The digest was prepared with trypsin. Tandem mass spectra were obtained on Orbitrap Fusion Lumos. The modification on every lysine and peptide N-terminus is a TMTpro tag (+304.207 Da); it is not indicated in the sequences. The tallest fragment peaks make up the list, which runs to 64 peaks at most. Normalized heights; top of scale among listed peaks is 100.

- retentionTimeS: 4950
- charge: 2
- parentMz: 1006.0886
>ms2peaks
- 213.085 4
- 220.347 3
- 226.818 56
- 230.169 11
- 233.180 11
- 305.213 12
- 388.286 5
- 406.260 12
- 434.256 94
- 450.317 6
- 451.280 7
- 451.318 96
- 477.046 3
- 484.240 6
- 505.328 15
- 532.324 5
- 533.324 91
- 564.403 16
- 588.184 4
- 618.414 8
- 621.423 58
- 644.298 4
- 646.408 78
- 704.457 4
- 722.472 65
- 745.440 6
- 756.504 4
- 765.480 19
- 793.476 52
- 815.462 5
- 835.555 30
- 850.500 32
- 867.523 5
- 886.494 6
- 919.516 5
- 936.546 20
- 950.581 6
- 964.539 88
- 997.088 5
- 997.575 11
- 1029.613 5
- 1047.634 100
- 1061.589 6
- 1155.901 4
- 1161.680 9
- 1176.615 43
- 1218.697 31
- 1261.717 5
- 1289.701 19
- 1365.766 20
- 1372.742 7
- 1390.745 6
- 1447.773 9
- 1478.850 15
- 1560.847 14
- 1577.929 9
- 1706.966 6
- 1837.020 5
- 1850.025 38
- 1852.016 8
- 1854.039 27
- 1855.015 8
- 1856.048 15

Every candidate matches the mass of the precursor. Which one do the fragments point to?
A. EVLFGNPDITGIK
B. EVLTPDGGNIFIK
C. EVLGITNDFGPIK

Candidate A, EVLFGNPDITGIK.

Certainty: secure
Annotated peaks:
451.318,y1
564.403,y2
621.423,y3
722.472,y4
835.555,y5
950.581,y6
1047.634,y7
1161.680,y8
1218.697,y9
1365.766,y10
1478.850,y11
1577.929,y12
434.256,b1
533.324,b2
646.408,b3
793.476,b4
850.500,b5
964.539,b6
1061.589,b7
1176.615,b8
1289.701,b9
1390.745,b10
1447.773,b11
1560.847,b12
704.457,y4-18
1372.742,b10-18
406.260,a1
505.328,a2
618.414,a3
765.480,a4
936.546,a6
997.088,precursor-18^2
997.575,precursor-17^2
213.085,int. PD
484.240,int. PDITG
305.213,whole tag